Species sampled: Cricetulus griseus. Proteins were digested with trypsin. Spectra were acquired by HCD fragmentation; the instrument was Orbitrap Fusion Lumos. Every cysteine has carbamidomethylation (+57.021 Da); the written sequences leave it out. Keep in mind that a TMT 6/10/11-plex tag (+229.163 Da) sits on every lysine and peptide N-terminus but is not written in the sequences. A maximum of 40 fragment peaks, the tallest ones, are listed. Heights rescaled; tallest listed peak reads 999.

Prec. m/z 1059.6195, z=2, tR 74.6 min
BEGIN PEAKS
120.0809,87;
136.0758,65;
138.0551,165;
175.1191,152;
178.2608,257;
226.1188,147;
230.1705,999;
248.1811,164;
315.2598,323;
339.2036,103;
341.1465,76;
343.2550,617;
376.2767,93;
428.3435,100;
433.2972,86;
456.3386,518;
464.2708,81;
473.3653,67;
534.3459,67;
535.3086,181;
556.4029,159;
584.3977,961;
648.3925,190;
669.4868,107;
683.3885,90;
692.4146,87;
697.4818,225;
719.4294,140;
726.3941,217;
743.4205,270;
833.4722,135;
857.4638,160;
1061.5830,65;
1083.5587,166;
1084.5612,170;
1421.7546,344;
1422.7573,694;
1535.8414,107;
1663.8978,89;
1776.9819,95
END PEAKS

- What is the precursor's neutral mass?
  Result 2117.224 Da; calc: (m/z − 1.00728) × 2.

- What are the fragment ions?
  175.1191 y1 +R, 743.4205 y6, 857.4638 y7 +N, 1083.5587 y9 +PE, 1421.7546 y12 +PQL, 343.2550 b1 +L, 456.3386 b2 +I, 584.3977 b3 +Q, 697.4818 b4 +I, 726.3941 y6-NH3, 315.2598 a1, 428.3435 a2, 556.4029 a3, 669.4868 a4, 226.1188 internal PQ, 339.2036 internal QIP, 341.1465 internal PEN, 120.0809 imm. F, 230.1705 cleaved tag, 1084.5612 y9 13C

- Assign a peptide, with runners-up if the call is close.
  LIQIPQLPENPPNFLR, confident